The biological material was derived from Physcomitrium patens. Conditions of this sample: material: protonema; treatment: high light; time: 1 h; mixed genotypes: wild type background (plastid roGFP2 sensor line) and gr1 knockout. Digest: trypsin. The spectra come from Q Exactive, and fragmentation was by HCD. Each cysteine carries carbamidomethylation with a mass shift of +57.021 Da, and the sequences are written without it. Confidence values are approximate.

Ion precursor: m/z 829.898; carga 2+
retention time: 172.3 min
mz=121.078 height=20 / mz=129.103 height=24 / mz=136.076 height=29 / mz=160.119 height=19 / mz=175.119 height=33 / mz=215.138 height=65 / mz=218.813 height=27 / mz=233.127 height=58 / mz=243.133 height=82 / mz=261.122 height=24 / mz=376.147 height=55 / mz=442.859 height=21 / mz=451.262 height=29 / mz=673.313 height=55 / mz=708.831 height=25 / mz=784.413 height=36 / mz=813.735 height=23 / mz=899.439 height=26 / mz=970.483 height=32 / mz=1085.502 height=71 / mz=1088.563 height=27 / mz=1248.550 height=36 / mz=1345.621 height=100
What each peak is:
175.12	y1 +R
451.26	y3 +YI
784.41	y5 +WF
899.44	y6 +D
970.48	y7 +A
1085.50	y8 +D
1345.62	y10 +PY
673.31	y10²⁺
708.83	y11²⁺ +A
243.13	b2 +EL
215.14	a2
233.13	int(PY-CO)
261.12	int(PY)
376.15	int(PYD)
136.08	immonium Y
Best candidate: ELAPYDADWFYIR, probability 99%
Monoisotopic mass: 1657.7777 Da
Matched intensity: 78%
Backbone bonds with an ion: 8 of 12
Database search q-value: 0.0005
Protein's organism: Physcomitrium patens